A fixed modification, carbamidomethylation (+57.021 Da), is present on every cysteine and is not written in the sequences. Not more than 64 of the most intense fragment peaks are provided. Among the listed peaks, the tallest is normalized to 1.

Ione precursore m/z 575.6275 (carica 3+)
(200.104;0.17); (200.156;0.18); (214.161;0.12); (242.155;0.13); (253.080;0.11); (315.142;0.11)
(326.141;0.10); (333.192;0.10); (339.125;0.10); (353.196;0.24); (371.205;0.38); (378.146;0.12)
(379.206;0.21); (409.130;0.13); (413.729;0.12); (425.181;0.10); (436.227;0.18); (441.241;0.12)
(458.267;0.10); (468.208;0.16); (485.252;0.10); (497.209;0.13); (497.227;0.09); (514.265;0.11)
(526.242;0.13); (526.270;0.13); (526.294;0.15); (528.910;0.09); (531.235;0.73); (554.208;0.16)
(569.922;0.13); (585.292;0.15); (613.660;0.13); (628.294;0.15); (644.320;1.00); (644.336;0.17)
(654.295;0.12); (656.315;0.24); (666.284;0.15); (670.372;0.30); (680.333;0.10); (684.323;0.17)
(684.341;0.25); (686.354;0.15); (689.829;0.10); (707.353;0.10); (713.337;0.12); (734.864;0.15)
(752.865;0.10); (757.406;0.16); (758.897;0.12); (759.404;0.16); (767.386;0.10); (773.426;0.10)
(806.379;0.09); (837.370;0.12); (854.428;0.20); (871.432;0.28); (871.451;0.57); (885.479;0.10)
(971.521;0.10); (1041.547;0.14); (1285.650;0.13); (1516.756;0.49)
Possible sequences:
1) LQAQQDAVNIICHSK (0.99)
Mods: only the fixed ones
Precursor mass error: -4.0 ppm
Residues whose order the peaks leave open: L1-Q4, Q5-D6, A7-V8, H13-K15
Annotation:
y3: 371.205
y4: 531.235
y5: 644.320
y6: 757.406
y6^2: 379.206
y7: 871.451
y7^2: 436.227
y9: 1041.547
b4: 441.241
b6: 684.323
b8: 854.428
y3-18: 353.196

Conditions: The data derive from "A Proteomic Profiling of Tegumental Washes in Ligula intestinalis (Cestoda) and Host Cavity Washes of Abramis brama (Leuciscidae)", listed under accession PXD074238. Sample conditions: extract: PBS wash with protease inhibitors. Proteins were digested with trypsin. MS instrument: timsTOF Pro.